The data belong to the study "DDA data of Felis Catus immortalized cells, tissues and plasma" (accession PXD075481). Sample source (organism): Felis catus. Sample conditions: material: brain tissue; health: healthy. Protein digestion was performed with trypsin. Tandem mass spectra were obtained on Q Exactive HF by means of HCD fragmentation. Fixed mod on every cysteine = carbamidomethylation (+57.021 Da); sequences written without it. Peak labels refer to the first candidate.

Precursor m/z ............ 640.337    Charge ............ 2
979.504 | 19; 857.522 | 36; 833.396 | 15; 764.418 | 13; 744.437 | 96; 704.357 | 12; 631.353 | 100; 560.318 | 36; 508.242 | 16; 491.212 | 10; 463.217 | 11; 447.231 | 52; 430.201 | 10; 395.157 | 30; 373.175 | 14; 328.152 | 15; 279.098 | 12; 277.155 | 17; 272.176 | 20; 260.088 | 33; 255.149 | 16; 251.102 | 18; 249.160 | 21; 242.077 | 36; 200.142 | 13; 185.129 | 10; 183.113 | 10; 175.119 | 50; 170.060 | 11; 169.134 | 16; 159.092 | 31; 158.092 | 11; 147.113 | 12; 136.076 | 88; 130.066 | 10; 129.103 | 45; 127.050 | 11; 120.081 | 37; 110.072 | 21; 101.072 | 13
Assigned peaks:
  175.119 y1 +R
  447.231 y4 +GSQ
  560.318 y5 +L
  631.353 y6 +A
  744.437 y7 +I
  857.522 y8 +L
  260.088 b3 +GSD
  158.092 y1-NH3
  430.201 y4-NH3
  127.050 b2-H2O
  242.077 b3-H2O
  185.129 int IA
  249.160 int YL-CO
  251.102 int DY-CO
  277.155 int YL
  279.098 int DY
  101.072 Q immonium
  136.076 Y immonium
Potential peptides:
#1 GSDYLIALGSQR 0.99
Theoretical neutral mass: 1278.6568 Da | Bonds covered: 7 of 11 | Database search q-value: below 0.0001 | Taxon: Felis catus